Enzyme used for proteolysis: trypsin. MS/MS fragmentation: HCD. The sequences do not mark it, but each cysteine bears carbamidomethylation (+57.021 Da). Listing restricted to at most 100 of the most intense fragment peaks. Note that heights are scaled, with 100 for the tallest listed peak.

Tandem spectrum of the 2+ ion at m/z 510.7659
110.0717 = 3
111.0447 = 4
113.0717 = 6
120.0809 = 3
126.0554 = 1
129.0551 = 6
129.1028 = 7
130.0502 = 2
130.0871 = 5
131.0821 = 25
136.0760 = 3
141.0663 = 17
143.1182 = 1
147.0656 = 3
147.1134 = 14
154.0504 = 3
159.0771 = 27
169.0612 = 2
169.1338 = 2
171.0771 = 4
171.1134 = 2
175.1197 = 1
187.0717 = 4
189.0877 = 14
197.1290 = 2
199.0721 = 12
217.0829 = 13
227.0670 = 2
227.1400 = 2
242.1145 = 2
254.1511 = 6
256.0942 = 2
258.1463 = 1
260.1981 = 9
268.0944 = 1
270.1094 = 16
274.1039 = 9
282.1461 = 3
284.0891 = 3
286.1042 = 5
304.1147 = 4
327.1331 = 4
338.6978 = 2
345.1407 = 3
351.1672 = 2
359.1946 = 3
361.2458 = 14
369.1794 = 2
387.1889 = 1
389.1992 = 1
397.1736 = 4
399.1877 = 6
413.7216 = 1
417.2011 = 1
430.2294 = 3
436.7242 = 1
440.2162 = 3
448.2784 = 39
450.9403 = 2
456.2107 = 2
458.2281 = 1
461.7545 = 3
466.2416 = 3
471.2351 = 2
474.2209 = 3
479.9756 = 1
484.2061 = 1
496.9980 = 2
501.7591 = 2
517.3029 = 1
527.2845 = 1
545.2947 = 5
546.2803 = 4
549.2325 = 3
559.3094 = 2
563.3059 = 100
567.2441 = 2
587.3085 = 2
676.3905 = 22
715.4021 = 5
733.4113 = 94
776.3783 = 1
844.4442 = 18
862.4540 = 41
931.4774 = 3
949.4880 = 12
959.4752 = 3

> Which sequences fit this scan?
1. ASEGLN[Deamidated]STLK, 99%

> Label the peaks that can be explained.
147.1134: y1; 260.1981: y2; 361.2458: y3; 448.2784: y4; 563.3059: y5; 676.3905: y6; 338.6978: y6(2+); 733.4113: y7; 862.4540: y8; 949.4880: y9; 159.0771: b2; 345.1407: b4; 458.2281: b5; 129.1028: y1-H2O; 130.0871: y1-NH3; 545.2947: y5-H2O; 546.2803: y5-NH3; 715.4021: y7-H2O; 844.4442: y8-H2O; 931.4774: y9-H2O; 466.2416: y9-H2O(2+); 141.0663: b2-H2O; 270.1094: b3-H2O; 327.1331: b4-H2O; 440.2162: b5-H2O; 131.0821: a2; 430.2294: a5; 501.7591: precursor-H2O(2+); 143.1182: GL-CO internal; 169.0612: EG-H2O internal; 171.0771: ST-H2O internal; 171.1134: GL internal; 187.0717: EG internal; 189.0877: ST internal; 199.0721: SE-H2O internal; 217.0829: SE internal; 256.0942: SEG-H2O internal; 274.1039: SEG internal; 286.1042: N[Deamidated]ST-H2O internal; 304.1147: N[Deamidated]ST internal; 387.1889: SEGL internal; 417.2011: LN[Deamidated]ST internal

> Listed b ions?
b2, b4 and b5.

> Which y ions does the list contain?
y1, y2, y3, y4, y5, y6, y7, y8 and y9.